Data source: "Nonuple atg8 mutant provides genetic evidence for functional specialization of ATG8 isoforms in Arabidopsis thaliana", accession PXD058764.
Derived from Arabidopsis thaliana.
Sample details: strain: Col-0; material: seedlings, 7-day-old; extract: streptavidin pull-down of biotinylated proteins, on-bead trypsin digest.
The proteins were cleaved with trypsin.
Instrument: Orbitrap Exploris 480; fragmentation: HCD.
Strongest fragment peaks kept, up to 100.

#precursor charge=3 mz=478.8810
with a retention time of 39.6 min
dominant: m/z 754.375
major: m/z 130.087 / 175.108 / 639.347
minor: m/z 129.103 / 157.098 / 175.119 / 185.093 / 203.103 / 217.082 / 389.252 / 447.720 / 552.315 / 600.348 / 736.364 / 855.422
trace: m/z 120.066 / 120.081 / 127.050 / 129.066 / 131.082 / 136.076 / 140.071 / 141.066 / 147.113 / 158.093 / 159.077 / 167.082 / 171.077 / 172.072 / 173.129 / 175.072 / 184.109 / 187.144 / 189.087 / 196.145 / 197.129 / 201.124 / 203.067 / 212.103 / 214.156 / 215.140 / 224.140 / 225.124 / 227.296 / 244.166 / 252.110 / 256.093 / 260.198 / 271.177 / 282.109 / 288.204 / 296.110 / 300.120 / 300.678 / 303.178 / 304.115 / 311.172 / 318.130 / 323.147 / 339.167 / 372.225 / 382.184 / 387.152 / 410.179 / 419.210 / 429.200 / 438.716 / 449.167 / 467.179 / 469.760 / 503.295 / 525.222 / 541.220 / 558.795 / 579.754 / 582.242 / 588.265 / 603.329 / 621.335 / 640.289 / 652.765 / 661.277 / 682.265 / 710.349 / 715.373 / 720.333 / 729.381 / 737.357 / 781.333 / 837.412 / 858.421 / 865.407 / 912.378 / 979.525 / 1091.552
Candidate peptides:
1) LSANHMVGTNNC(mmts)K, probability 90%
Precursor error: -0.1 ppm; Matched intensity: 16%; Measured neutral mass: 1433.621 Da; Order taken from the database: G8-N11
Ions assigned: [(129.103, "y1-H2O"), (130.087, "y1-NH3"), (147.113, "y1"), (173.129, "a2"), (201.124, "b2"), (244.166, "a3"), (296.110, "y2"), (525.222, "y9^2"), (582.242, "y10^2"), (652.765, "y12-NH3^2"), (661.277, "y12^2"), (682.265, "y6"), (781.333, "y7"), (912.378, "y8")]